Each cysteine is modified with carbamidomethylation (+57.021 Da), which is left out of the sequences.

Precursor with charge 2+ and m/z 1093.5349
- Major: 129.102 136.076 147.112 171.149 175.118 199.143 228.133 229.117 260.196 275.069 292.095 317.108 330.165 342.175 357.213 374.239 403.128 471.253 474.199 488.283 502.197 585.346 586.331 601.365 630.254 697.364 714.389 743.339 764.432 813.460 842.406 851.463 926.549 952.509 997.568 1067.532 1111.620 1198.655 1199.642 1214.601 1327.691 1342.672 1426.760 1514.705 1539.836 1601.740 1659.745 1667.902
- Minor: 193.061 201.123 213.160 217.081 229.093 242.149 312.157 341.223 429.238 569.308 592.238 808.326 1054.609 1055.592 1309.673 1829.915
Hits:
1. VVLDTGSGDQFDTSYLNNLK	0.99
Molecular formula: C95H148N24O35 | Theoretical neutral mass: 2185.0539 Da | Precursor error: +0.6 ppm | Intensity explained: 39% | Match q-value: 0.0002 | Taxon: Arabidopsis thaliana | Neutral mass: 2185.055 Da | Residues whose order the peaks leave open: L3-G6, G8-D9
Ions assigned: 147.112 [y1] | 260.196 [y2] | 374.239 [y3] | 488.283 [y4] | 601.365 [y5] | 764.432 [y6] | 851.463 [y7] | 952.509 [y8] | 1067.532 [y9] | 1214.601 [y10] | 1342.672 [y11] | 1514.705 [y13] | 1601.740 [y14] | 199.143 [b2] | 129.102 [y1-H2O] | 357.213 [y3-NH3] | 471.253 [y4-NH3] | 171.149 [a2] | 312.157 [int(LDT-H2O)] | 317.108 [int(GSGD)] | 330.165 [int(LDT)] | 342.175 [int(LNN)] | 136.076 [imm(Y)]

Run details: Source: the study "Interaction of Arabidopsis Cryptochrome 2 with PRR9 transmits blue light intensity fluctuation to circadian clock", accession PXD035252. Sample species: Arabidopsis thaliana. Recorded for this sample: genotype: PRR9:PRR9-GFP transgenic; material: seedlings; treatment: blue light 40 µmol m-2 s-1; time: 5 h blue light from ZT0 (ZT5); medium: MS medium with 3% sucrose; extract: GFP-Trap immunoprecipitation of PRR9-GFP, on-bead trypsin digest. Protein digestion was performed with trypsin. For these measurements the instrument was Orbitrap Fusion Lumos and fragmentation was done by HCD.